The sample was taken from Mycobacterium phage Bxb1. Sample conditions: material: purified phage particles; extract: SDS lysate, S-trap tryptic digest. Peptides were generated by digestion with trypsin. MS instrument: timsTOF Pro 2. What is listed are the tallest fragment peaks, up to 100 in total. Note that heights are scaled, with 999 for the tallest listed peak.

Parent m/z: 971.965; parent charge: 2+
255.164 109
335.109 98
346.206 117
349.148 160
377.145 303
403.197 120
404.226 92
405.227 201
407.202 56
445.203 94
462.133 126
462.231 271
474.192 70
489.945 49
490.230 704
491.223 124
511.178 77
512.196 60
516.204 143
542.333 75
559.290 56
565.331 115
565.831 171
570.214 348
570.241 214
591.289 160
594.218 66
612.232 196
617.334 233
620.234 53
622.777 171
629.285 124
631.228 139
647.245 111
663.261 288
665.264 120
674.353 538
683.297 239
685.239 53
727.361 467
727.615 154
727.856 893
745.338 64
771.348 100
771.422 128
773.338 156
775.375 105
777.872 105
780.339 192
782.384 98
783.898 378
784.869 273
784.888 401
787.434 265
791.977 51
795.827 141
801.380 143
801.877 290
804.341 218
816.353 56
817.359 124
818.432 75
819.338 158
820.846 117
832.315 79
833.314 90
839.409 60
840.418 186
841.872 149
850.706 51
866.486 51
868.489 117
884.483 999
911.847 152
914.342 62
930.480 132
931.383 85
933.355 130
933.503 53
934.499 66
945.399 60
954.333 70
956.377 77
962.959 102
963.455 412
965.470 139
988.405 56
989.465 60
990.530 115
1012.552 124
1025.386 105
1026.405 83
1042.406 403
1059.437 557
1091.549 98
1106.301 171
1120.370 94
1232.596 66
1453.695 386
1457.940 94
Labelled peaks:
- 404.226: y4
- 617.334: y6 +NV
- 674.353: y7 +G
- 787.434: y8 +I
- 884.483: y9 +P
- 1012.552: y11 +GA
- 1453.695: y15
- 727.361: y15 2+
- 783.898: y16 2+ +L
- 377.145: b3 +DFN
- 490.230: b4 +L
- 816.353: b7 +PDN
- 931.383: b8 +D
- 988.405: b9 +G
- 1059.437: b10 +A
- 866.486: y9-H2O
- 775.375: y16-NH3 2+
- 914.342: b8-NH3
- 1042.406: b10-NH3
- 349.148: a3
- 462.231: a4
- 962.959: precursor-H2O 2+
- 963.455: precursor-NH3 2+
- 570.214: int(PDNDGA)
Assignment: DFNLPDNDGAPIGNVGATR [99%]
PTMs: none
Theoretical neutral mass: 1941.9181 Da
Explained intensity: 41%
Cleavages seen: 10 of 18
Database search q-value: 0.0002
Organism: Mycobacterium phage
Neutral mass: 1941.915 Da
Residues the ladder does not order: D1-N3, P5-N7, N14-V15, G16-R19